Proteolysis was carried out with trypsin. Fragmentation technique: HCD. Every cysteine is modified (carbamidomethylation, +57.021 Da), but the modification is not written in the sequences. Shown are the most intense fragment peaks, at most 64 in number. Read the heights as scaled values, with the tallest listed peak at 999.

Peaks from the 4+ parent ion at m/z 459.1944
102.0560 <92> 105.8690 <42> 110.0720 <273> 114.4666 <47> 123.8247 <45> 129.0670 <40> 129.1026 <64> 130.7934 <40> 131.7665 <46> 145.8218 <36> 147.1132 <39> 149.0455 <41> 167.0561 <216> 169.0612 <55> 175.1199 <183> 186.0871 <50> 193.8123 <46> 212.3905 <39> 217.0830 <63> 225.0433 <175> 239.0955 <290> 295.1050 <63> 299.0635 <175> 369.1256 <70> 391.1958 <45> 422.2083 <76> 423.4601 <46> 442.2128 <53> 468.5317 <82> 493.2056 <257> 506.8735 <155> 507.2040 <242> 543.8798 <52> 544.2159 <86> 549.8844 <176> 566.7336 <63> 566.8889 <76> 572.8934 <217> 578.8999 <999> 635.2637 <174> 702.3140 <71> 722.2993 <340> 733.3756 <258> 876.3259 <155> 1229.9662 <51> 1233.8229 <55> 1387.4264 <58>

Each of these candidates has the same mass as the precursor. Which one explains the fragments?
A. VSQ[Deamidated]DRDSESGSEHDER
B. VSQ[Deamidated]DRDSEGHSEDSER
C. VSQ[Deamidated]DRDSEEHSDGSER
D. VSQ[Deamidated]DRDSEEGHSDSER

B fits best. Matches among the b and y ions: 8 for A, 10 for B, 8 for C and 8 for D.

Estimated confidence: 98%
Ion assignments: 578.8999 = y15^3, 722.2993 = y6, 110.0720 = imm. H, 507.2040 = y13^3 isotope, 175.1199 = y1, 549.8844 = y14^3, 635.2637 = y5, 506.8735 = y13^3, 102.0560 = imm. E, 468.5317 = y12^3, 702.3140 = b6, 566.7336 = y10^2, 217.0830 = internal SQ[Deamidated], 391.1958 = y3